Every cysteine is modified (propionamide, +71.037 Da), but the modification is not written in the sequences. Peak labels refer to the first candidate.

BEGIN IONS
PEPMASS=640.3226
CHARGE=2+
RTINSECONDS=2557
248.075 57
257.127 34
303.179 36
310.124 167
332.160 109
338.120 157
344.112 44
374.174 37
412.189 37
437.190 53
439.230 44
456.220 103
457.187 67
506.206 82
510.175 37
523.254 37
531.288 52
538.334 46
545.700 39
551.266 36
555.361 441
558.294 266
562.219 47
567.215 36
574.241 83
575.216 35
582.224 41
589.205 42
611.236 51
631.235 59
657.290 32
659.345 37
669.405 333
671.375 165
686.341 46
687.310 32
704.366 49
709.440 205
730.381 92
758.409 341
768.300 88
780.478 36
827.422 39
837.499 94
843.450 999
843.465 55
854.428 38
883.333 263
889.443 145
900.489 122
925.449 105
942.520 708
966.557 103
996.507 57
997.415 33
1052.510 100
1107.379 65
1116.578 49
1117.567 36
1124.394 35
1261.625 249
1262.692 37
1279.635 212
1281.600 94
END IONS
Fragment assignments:
843.450	y7+
942.520	y8+
555.361	y5+
669.405	y6+
1279.635	precursor+
310.124	a2+
338.120	b2+
457.187	internal CNPA
437.190	b3+
611.236	b4+
1116.578	y9+
538.334	y5-NH3+
Matches:
* YCVCNPALVR (99%)
Modifications: only the fixed ones | Molecular formula: C55H90N16O15S2 | Precursor mass error: +7.3 ppm | Explained intensity: 44% | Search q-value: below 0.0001 | Observed mass: 1278.631 Da

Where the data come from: organism=Homo sapiens. Pathological Tau was isolated from post-mortem brains of people with different tauopathies (Alzheimer disease, familial AD, chronic traumatic encephalopathy, corticobasal degeneration, Pick's disease, progressive supranuclear palsy, dementia with Lewy bodies) and healthy controls to map disease-specific post-translational modifications. This subset holds data-dependent acquisition runs of sarkosyl-insoluble Tau fractions from Alzheimer disease and chronic traumatic encephalopathy cases. Sample conditions: material: cerebral cortex; clinical group: chronic traumatic encephalopathy; extract: sarkosyl-insoluble fraction. For digestion, trypsin was used. The instrument used was timsTOF Pro.